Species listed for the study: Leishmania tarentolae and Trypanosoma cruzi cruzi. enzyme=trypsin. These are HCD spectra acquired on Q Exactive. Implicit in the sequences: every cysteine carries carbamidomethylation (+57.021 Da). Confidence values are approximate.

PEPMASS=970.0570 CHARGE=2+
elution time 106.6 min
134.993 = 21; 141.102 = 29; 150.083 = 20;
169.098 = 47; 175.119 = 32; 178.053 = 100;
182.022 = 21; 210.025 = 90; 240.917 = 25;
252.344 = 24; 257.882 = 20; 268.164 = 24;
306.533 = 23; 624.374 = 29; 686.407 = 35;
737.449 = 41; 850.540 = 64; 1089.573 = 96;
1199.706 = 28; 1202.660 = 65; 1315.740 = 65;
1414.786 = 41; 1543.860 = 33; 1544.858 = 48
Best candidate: APVKEVLISTSQPVLAMR
Certainty: 0.99
Chemical formula: C86H151N23O25S
Calculated mass: 1938.0972 Da
Precursor error: +1.1 ppm
Intensity explained: 60%
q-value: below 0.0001
Organism: Leishmania tarentolae
Neutral mass: 1938.099 Da
Annotation: 141.102 = a2, 169.098 = b2, 175.119 = y1, 268.164 = b3, 624.374 = b6, 686.407 = y6, 737.449 = b7, 850.540 = b8, 1089.573 = y10, 1202.660 = y11, 1315.740 = y12, 1543.860 = y14, 1544.858 = y14 M+1